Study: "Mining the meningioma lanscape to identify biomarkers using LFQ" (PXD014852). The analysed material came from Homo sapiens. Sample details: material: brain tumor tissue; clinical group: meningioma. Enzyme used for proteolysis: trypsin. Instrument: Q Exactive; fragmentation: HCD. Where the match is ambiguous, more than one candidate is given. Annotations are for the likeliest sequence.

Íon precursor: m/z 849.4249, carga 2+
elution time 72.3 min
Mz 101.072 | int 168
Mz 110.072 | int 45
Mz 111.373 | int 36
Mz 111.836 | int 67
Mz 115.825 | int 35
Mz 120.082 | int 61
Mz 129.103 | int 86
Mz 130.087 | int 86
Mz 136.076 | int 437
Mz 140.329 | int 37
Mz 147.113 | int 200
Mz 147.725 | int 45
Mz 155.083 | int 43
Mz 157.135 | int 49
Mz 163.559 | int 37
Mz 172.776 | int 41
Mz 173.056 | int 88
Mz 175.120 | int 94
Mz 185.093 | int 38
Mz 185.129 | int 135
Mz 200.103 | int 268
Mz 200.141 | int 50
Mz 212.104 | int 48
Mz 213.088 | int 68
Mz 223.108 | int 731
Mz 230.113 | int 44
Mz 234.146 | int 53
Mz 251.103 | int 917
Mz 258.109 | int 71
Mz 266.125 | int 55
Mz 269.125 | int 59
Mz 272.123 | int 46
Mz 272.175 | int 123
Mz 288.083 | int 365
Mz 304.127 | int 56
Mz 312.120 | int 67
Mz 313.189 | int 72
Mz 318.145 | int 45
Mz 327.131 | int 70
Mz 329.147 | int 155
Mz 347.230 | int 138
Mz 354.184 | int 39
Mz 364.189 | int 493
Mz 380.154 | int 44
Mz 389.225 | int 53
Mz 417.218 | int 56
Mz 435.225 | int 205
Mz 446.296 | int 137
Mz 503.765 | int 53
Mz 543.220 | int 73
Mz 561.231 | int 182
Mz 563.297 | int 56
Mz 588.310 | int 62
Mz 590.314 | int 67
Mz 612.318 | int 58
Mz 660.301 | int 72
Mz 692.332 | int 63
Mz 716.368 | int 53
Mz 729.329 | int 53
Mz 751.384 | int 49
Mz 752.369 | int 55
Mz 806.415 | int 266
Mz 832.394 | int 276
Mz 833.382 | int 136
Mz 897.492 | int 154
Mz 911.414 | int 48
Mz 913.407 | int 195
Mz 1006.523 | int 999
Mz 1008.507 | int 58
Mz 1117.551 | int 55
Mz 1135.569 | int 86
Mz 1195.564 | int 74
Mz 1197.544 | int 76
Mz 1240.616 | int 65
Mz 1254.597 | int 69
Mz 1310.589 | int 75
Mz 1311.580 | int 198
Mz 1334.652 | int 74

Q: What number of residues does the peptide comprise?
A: The peptide has 15 residues.

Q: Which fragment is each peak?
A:
mz,ion
147.113,y1
347.230,y3
446.296,y4
1006.523,y9
503.765,y9^2+
1135.569,y10
1334.652,y12
251.103,b2
364.189,b3
435.225,b4
692.332,b6
129.103,y1-18
130.087,y1-17
1117.551,y10-18
417.218,b4-18
223.108,a2
155.083,int PG
157.135,int IA-28
185.129,int IA
200.103,int AQ
230.113,int QE-28
258.109,int QE
269.125,int PGN
313.189,int IAQ
329.147,int AQE
561.231,int PGNYE
660.301,int PGNYEV
101.072,imm. Q
136.076,imm. Y

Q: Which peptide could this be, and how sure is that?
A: SYIAQEPGNYEVSIK (99%)

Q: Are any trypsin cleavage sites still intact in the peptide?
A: It has none.